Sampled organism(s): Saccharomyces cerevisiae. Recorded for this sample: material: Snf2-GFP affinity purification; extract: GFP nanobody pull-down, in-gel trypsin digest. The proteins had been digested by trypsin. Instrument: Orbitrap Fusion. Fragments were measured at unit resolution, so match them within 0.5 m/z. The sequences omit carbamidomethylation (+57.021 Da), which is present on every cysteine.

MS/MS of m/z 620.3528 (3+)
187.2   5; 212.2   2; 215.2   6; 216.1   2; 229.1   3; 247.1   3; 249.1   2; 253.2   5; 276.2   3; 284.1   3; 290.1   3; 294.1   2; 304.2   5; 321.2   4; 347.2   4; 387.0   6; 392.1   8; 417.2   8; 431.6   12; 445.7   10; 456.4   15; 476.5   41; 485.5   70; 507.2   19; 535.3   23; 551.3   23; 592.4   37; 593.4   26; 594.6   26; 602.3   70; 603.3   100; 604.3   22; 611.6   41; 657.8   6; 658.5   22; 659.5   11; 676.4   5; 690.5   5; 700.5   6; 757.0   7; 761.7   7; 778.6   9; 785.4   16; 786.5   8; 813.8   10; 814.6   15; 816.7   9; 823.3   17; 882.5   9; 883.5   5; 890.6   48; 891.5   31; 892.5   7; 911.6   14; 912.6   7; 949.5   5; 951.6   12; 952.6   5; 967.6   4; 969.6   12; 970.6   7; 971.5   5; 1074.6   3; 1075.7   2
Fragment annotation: y2+ 304.2, y3+ 417.2, y5+ 658.5, y8+ 969.6, y8++ 485.5, y9++ 535.3, y13++ 823.3, b2+ 215.2, b7+ 890.6, b7++ 445.7, b13++ 778.6, y8-H2O+ 951.6, y8-H2O++ 476.5, b10-H2O++ 592.4, a2+ 187.2, y5+ isotope 659.5, b7+ isotope 891.5
Rank 1: TIFKDWVPTIIQLER - almost certain, 98%
PTMs: none | Calculated monoisotopic mass: 1858.0353 Da | Precursor error: +0.7 ppm | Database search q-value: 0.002 | Precursor neutral mass: 1858.037 Da | Stretches of unproven order: T1-I2, F3-W6, P8-I10, I11-Q12, E14-R15